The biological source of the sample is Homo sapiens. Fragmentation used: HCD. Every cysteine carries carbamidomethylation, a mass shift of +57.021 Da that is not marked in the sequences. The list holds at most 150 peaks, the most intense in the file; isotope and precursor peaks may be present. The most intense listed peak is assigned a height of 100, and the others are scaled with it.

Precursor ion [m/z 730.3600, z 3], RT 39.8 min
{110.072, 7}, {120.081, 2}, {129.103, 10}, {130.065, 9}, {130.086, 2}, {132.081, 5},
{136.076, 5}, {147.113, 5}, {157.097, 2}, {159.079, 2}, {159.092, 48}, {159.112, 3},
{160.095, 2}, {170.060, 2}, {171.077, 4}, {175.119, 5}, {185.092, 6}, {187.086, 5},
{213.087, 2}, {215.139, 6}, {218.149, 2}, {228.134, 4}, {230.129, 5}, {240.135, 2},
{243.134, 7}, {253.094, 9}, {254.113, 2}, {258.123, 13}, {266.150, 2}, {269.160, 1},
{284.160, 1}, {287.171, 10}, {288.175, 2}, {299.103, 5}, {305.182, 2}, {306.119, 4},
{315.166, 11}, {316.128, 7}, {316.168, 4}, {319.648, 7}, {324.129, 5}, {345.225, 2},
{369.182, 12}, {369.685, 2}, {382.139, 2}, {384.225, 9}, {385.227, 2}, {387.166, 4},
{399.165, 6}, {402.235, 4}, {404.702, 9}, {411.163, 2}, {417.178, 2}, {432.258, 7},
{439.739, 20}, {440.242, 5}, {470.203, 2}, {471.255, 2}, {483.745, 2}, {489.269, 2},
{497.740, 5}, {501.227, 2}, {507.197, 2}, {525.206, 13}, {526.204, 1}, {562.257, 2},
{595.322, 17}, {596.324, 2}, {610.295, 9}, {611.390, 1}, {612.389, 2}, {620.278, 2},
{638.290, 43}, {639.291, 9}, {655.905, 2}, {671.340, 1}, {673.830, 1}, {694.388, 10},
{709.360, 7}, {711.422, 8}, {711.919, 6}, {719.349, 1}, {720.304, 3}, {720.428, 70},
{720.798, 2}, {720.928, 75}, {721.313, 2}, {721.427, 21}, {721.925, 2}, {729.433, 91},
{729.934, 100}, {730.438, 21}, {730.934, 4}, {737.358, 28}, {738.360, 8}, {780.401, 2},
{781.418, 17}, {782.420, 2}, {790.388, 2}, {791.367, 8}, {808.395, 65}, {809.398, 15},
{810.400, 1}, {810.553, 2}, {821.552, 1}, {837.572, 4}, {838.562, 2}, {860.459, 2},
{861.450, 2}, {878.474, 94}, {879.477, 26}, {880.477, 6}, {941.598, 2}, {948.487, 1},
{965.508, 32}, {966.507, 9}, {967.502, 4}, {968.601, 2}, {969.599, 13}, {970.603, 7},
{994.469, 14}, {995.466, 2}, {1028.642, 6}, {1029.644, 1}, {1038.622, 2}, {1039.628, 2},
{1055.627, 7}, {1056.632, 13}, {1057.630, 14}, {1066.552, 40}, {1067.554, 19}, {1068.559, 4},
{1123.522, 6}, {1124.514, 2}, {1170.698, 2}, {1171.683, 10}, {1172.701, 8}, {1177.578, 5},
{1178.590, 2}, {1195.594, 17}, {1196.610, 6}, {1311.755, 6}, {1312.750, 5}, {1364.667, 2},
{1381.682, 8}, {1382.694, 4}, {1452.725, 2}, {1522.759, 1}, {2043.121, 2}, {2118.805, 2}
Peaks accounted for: y1 +R = 175.119, y3 +GI = 345.225, y4 +S = 432.258, y5 +Y = 595.322, y6 +V = 694.388, y7 +S = 781.418, y8 +P = 878.474, y8^2+ = 439.739, y9 +S = 965.508, y10 +T = 1066.552, y11 +E = 1195.594, y12 +W = 1381.682, y13 +A = 1452.725, b2 +HD = 253.094, b3 +A = 324.129, b4 +S = 411.163, b5 +N = 525.206, b6 +L = 638.290, b6^2+ = 319.648, b7 +V = 737.358, b7^2+ = 369.182, b8 +A = 808.395, b8^2+ = 404.702, b9 +W = 994.469, b9^2+ = 497.740, b10 +E = 1123.522, b10^2+ = 562.257, y8-18 = 860.459, y8-17 = 861.450, y9-17 = 948.487, y11-18 = 1177.578, y12-17 = 1364.667, b3-18 = 306.119, b5-18 = 507.197, b6-18 = 620.278, b7-18 = 719.349, b8-18 = 790.388, b8-17 = 791.367, a6 = 610.295, a7 = 709.360, a8 = 780.401, internal SP-28 = 157.097, internal SP = 185.092, internal NL = 228.134, internal AW-28 = 230.129, internal AW = 258.123, internal PSV-18 = 266.150, internal PSV = 284.160, internal SNL = 315.166, internal WE = 316.128, internal AWE = 387.166, internal WET-18 = 399.165, internal WET = 417.178, imm. H = 110.072, imm. Y = 136.076, imm. W = 159.092, imm. W 13C = 160.095, internal SNL 13C = 316.168, b7^2+ 13C = 369.685, y8^2+ 13C = 440.242, y5 13C = 596.324, b6 13C = 639.291, b7 13C = 738.360, y7 13C = 782.420, b8 13C = 809.398, b8 13C2 = 810.400, y8 13C = 879.477, y8 13C2 = 880.477, y9 13C = 966.507, y9 13C2 = 967.502, b9 13C = 995.466, y10 13C = 1067.554, y10 13C2 = 1068.559, y11-18 13C = 1178.590, y12 13C = 1382.694
Potential peptides: {"HDASNLVAWETSPSVYSGIR": 0.99}
PTMs: none | Chemical formula: C96H145N27O32 | Calculated mass: 2188.0549 Da | Bond coverage: 17 of 19 | Protein: Inositol polyphosphate-5-phosphatase A (INPP5A, Q14642) | Protein positions: 187-206 | Organism: Homo sapiens | Observed mass: 2188.058 Da